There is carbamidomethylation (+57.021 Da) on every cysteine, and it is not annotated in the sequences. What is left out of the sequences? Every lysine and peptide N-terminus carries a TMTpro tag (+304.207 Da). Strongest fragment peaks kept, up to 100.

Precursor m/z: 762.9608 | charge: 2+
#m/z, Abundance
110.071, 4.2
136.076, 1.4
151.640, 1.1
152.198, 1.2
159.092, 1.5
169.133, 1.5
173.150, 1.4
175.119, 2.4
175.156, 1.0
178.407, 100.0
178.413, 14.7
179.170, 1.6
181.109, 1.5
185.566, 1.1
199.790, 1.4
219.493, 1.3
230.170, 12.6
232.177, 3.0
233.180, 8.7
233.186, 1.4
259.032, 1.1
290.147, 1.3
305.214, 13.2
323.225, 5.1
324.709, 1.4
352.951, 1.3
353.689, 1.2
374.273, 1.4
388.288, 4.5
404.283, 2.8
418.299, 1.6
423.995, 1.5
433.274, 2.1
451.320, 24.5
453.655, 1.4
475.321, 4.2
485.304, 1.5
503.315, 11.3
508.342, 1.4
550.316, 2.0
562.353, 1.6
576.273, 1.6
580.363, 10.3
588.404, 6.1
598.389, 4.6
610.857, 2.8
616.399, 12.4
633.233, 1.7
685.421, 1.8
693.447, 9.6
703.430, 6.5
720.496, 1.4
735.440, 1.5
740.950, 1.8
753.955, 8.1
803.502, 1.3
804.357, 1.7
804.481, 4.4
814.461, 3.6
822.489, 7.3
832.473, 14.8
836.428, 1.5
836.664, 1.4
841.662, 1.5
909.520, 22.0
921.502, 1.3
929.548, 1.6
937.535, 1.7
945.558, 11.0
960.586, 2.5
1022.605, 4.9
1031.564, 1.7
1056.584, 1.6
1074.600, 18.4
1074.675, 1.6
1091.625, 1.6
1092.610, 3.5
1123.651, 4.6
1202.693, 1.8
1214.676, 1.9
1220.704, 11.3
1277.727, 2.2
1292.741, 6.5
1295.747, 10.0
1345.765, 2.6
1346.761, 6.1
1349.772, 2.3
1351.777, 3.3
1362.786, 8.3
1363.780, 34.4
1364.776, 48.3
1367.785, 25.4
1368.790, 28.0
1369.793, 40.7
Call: PTLSELEK, very high, 99%
Formula: C56[13C]14H119N11[15N]4O21
Error: +0.9 ppm
Matched intensity: 31%
Backbone bonds with an ion: 7 of 7
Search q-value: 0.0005
Source protein: Transcription elongation factor SPT5 (SUPT5H, O00267)
Location: 388-395
Organism: Homo sapiens
Measured neutral mass: 1523.907 Da
Order taken from the database: none
Peak assignments: y1 451.320, y2 580.363, y3 693.447, y4 822.489, y5 909.520, y6 1022.605, y7 1123.651, b2 503.315, b3 616.399, b4 703.430, b5 832.473, b6 945.558, b7 1074.600, y2-H2O 562.353, y4-H2O 804.481, b2-H2O 485.304, b3-H2O 598.389, b4-H2O 685.421, b5-H2O 814.461, b7-H2O 1056.584, a1 374.273, a2 475.321, a3 588.404, precursor-H2O²⁺ 753.955, tag ion 305.214

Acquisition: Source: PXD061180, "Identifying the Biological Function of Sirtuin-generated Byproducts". Sample species: Homo sapiens. The proteins had been digested by trypsin. These are HCD spectra acquired on Orbitrap Fusion Lumos.